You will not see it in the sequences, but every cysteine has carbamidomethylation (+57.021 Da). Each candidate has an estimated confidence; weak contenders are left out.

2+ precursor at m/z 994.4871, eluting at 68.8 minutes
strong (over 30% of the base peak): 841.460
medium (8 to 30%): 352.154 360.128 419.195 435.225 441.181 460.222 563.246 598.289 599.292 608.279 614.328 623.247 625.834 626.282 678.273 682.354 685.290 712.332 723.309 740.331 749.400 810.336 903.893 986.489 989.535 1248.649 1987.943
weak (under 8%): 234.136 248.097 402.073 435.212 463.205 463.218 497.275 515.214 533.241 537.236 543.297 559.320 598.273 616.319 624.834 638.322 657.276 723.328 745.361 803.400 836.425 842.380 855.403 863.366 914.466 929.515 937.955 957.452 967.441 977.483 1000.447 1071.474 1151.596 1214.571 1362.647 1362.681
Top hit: EGLYYNPYFPGGAIAMPK
Estimated confidence: 0.90
Alternative assignments: nothing close
Modifications: none
Calculated mass: 1986.9550 Da
Share of listed intensity explained: 41%
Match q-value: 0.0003
Organism: Chlamydomonas reinhardtii
Observed mass: 1986.960 Da
Order taken from the database: E1-Y4, P10-A13, I14-K18
Peak annotations: 559.320 [y5], 841.460 [y9], 1151.596 [y11 +YF], 1248.649 [y12 +P], 624.834 [y12^2], 1362.681 [y13 +N], 463.218 [b4], 626.282 [b5 +Y], 740.331 [b6 +N], 1000.447 [b8 +PY], 616.319 [y12-17^2], 608.279 [b5-18], 723.309 [b6-17], 435.225 [a4], 598.289 [a5], 712.332 [a6], 441.181 [int(YYN)]

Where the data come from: Digestion: trypsin. The experiment used Q Exactive as its mass spectrometer.